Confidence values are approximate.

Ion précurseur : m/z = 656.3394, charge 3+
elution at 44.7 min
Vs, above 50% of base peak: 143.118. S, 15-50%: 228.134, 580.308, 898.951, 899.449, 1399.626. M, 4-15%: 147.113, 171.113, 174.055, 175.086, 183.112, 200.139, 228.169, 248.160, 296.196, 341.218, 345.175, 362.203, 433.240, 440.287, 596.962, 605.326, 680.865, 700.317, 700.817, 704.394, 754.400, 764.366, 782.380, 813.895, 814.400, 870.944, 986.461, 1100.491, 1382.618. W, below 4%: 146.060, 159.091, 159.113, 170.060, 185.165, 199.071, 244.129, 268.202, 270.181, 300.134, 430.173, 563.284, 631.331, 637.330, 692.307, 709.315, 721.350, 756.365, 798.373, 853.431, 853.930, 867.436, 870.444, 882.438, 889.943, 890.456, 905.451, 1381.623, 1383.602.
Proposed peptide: [+57.0215]-IGLVSISDRASSGIYEDK, probability 0.35
Assigned peaks:
143.12 a1+
147.11 y1+
171.11 b1+
200.14 a2+
228.13 b2+
244.13 y2-H2O+
270.18 GLV internal
341.22 b3+
345.18 SSGI internal
440.29 b4+
563.28 y10++
764.37 y14++
813.90 y15++
814.40 y15++ isotope
870.44 y16++
870.94 y16++ isotope
889.94 y17-H2O++
898.95 y17++
899.45 y17++ isotope

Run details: Sample details: method: data-dependent acquisition. enzyme=trypsin. The peptide ions were fragmented by HCD.